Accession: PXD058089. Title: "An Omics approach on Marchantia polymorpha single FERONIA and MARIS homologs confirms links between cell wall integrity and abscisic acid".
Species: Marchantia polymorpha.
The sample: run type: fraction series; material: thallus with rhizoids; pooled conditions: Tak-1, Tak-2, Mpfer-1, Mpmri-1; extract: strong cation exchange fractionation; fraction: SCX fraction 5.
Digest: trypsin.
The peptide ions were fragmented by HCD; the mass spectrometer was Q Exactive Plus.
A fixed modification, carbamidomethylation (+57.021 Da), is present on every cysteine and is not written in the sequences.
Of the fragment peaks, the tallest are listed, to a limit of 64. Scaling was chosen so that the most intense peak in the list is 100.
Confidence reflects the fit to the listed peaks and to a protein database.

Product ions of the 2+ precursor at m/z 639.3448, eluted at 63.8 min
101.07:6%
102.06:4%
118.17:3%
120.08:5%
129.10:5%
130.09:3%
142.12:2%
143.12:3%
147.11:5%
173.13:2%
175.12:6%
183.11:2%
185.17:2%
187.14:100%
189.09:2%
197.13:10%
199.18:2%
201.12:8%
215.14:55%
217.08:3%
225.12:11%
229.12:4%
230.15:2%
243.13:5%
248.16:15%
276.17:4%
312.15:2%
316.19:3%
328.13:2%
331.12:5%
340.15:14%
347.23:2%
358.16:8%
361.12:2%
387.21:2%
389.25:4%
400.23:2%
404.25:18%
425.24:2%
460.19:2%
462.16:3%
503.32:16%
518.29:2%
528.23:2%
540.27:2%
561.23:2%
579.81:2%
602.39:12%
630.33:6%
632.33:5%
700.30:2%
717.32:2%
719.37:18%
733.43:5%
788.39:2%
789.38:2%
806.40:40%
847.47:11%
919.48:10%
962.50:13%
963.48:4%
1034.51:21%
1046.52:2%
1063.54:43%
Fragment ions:
y1	147.11
y2	248.16
y3	347.23
y4	404.25
y5	503.32
y6	602.39
y7	733.43
y8	847.47
y9	962.50
y10	1063.54
b2	215.14
b3	316.19
y1-H2O	129.10
y1-NH3	130.09
y2-H2O	230.15
y10-NH3	1046.52
y11-H2O²⁺	579.81
b2-H2O	197.13
b5-NH3	528.23
a2	187.14
precursor-H2O²⁺	630.33
internal-VT-CO	173.13
internal-VT-H2O	183.11
internal-TD-CO	189.09
internal-VT	201.12
internal-TD	217.08
internal-TDN	331.12
internal-DNM	361.12
internal-MVVG	387.21
internal-DNMV	460.19
internal-TDNM	462.16
Likeliest peptide: TLTDNMVVGVTK
Probability: 0.99
Mods: none
Monoisotopic mass: 1276.6697 Da
Bonds covered: 10 of 11
Measured neutral mass: 1276.675 Da
Residues whose order the peaks leave open: T1-L2
Likely also present: ELDLSSNELTR (2+), giving y1 175.12, b2 243.13, y2 276.17, b3 358.16, y3 389.25, y4 518.29, y5 632.33, y6 719.37, y7 806.40, y8 919.48, y9 1034.51